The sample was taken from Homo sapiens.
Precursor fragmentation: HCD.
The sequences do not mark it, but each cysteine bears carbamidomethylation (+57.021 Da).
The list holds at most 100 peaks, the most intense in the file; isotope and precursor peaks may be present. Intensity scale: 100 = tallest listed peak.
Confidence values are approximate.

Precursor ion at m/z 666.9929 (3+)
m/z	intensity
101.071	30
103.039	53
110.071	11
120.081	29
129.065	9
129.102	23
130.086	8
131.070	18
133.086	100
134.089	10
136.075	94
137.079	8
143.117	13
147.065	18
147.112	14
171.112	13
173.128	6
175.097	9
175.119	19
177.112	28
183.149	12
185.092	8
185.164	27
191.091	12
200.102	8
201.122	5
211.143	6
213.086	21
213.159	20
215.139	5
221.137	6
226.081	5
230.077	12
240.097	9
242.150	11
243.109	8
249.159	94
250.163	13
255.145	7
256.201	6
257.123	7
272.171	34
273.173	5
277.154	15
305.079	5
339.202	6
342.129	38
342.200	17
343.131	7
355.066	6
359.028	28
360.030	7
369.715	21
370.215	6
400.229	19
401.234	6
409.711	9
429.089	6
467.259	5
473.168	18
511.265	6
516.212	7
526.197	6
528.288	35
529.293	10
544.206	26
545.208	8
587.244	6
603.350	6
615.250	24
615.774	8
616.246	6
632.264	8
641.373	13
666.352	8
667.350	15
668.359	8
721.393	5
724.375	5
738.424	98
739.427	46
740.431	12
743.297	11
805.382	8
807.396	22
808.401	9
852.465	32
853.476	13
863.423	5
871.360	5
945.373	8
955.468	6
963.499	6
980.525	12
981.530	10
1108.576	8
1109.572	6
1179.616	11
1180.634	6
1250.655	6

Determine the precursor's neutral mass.
1997.957 Da [(m/z − 1.00728) × 3].

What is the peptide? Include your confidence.
1) YIPDEMAAQQNPLQQPR (near certain, 99%)

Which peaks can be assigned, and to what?
y1: 175.119
y2: 272.171
y3: 400.229
y4: 528.288
y5: 641.373
y6: 738.424
y6²⁺: 369.715
y7: 852.465
y8: 980.525
y9: 1108.576
y10: 1179.616
y11: 1250.655
b2: 277.154
y2-NH3: 255.145
y4-NH3: 511.265
y6-NH3: 721.393
y8-NH3: 963.499
a2: 249.159
int. PLQ: 339.202
int. PDE: 342.129
int. PLQQ: 467.259
int. PDEM: 473.168
int. PDEMA: 544.206
immonium Q: 101.071
immonium Y: 136.075
immonium Y isotope: 137.079
a2 isotope: 250.163
y2 isotope: 273.173
int. PDE isotope: 343.131
y6²⁺ isotope: 370.215
y3 isotope: 401.234
y4 isotope: 529.293
int. PDEMA isotope: 545.208
y6 isotope: 739.427
y6 2nd isotope: 740.431
y7 isotope: 853.476
y8 isotope: 981.530
y9 isotope: 1109.572